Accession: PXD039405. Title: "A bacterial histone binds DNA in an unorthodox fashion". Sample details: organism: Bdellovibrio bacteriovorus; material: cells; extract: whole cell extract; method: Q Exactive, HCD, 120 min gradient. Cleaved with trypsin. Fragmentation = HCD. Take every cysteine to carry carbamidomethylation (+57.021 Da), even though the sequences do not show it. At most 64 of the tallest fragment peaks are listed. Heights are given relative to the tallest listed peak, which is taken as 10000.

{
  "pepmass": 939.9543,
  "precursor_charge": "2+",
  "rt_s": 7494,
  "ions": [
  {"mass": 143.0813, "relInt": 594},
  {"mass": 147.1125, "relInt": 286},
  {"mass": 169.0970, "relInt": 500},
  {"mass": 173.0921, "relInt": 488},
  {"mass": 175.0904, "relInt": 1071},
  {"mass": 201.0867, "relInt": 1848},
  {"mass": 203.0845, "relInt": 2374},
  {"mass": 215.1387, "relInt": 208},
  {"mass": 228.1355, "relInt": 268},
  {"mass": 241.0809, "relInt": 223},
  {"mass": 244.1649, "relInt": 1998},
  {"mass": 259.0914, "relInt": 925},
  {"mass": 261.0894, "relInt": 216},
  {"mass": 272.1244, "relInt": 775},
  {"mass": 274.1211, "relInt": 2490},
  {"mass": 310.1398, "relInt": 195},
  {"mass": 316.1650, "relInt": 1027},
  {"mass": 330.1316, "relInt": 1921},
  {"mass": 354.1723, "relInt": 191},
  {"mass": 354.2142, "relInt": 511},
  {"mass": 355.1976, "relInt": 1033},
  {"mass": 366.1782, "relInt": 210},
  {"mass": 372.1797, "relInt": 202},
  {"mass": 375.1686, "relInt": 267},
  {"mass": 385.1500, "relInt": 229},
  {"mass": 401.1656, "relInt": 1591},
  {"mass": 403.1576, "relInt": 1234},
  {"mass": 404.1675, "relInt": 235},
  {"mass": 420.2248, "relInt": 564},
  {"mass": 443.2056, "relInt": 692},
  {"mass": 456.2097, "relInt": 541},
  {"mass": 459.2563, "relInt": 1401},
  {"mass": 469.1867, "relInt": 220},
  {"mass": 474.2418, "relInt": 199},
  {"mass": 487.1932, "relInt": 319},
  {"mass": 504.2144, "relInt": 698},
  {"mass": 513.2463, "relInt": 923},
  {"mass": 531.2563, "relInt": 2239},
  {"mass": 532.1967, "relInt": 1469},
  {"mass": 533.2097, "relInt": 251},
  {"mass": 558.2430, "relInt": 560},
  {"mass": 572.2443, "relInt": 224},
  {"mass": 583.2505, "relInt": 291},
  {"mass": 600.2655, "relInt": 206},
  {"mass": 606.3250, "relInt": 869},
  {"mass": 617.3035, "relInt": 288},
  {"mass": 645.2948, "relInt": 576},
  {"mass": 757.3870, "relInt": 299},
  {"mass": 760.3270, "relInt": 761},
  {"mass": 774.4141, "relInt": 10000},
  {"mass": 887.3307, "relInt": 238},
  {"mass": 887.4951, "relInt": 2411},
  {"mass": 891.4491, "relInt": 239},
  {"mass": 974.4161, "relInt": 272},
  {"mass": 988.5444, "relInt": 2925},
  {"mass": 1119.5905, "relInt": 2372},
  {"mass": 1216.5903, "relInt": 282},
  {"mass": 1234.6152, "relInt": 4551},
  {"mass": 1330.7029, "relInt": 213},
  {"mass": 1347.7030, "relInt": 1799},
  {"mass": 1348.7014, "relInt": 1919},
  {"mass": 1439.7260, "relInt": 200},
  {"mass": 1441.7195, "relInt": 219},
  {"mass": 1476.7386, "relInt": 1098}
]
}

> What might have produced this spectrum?
MAAEEIDMTLPAFSQPK
Assignment confidence: confident
Could also be: none

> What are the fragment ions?
774.4141 y7 | 1234.6152 y11 | 988.5444 y9 | 274.1211 b3 | 887.4951 y8 | 203.0845 b2 | 1119.5905 y10 | 531.2563 int. PAFSQ | 244.1649 y2 | 330.1316 int. AEE | 1348.7014 y12 M+1 | 201.0867 int. AE | 1347.7030 y12 | 401.1656 int. AAEE | 459.2563 y4 | 403.1576 b4 | 1476.7386 y13 | 175.0904 a2 | 355.1976 y3-NH3 | 316.1650 int. PAF | 259.0914 int. EE | 606.3250 y5 | 272.1244 int. AAE | 760.3270 b7 | 143.0813 int. AA | 645.2948 b6 | 354.2142 y3-H2O | 169.0970 int. PA | 173.0921 int. AE-CO | 757.3870 y7-NH3 | 147.1125 y1 | 1216.5903 y11-H2O | 375.1686 a4 | 385.1500 b4-H2O | 241.0809 int. EE-H2O | 215.1387 int. TL

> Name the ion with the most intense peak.
The peak at m/z 774.4141 is assigned to y7, which represents the last 7 residues (PAFSQPK), charge 1+.